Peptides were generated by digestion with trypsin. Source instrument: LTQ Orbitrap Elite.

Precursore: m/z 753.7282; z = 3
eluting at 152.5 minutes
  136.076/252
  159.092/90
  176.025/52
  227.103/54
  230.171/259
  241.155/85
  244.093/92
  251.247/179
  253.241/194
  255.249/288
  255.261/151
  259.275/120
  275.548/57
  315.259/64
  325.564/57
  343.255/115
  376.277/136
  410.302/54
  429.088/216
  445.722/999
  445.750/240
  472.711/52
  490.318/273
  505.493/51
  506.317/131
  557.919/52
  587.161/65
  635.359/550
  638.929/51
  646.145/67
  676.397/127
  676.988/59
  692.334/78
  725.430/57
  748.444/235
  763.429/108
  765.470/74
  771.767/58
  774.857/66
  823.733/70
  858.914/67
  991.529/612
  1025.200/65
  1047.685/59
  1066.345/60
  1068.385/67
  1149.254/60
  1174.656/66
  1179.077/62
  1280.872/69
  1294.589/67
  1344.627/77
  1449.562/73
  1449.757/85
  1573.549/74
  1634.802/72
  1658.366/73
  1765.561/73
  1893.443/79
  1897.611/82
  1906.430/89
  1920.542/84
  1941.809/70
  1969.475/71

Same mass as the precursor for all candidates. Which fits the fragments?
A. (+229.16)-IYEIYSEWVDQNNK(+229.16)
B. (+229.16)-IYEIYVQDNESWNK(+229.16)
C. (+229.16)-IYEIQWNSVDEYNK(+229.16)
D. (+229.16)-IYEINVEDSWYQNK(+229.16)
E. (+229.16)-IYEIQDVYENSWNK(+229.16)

Choice E, (+229.16)-IYEIQDVYENSWNK(+229.16). A count of matched b and y ions gives 6 for A, 8 for B, 7 for C, 6 for D and 10 for E.

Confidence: 99%
Peak assignments:
m/z 991.529: b6
m/z 635.359: b3
m/z 490.318: y2
m/z 230.171: tag ion
m/z 136.076: imm(Y)
m/z 748.444: b4
m/z 376.277: y1
m/z 506.317: b2
m/z 676.397: y3
m/z 343.255: b1
m/z 763.429: y4
m/z 159.092: imm(W)
m/z 692.334: y9(2+)
m/z 315.259: a1